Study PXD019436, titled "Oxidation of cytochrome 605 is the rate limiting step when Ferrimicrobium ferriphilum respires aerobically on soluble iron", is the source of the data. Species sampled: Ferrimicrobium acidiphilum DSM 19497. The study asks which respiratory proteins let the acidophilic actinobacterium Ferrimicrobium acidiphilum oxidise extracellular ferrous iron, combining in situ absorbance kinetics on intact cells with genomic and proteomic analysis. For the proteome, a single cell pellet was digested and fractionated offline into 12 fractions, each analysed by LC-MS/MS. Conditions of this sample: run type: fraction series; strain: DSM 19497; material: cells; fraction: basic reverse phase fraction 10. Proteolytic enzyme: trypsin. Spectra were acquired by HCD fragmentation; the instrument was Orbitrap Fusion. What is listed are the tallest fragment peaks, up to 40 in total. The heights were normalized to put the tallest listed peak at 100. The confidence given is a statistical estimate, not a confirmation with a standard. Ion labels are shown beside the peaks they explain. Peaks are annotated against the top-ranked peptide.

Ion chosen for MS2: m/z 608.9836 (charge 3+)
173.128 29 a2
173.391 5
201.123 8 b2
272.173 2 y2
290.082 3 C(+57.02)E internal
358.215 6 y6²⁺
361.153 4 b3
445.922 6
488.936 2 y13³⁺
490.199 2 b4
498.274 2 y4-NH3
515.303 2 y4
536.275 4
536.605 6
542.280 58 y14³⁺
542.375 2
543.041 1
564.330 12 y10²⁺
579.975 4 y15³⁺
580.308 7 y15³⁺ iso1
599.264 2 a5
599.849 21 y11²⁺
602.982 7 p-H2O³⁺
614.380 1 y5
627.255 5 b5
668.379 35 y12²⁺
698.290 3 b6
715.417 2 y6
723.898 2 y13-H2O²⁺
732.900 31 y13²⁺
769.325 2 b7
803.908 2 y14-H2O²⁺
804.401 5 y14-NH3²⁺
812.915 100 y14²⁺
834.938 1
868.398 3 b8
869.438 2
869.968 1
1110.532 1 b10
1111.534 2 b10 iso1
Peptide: SIC(+57.02)EHAAVIETVSRPR
Posterior probability: 99%
PTMs: carbamidomethylation on C3; Elemental formula: C76H129N25O25S; Calculated monoisotopic mass: 1823.9312 Da; Precursor mass error: -1.2 ppm; Intensity explained: 93%; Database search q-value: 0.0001; Residues whose order the peaks leave open: I9-E10, S13-R14, P15-R16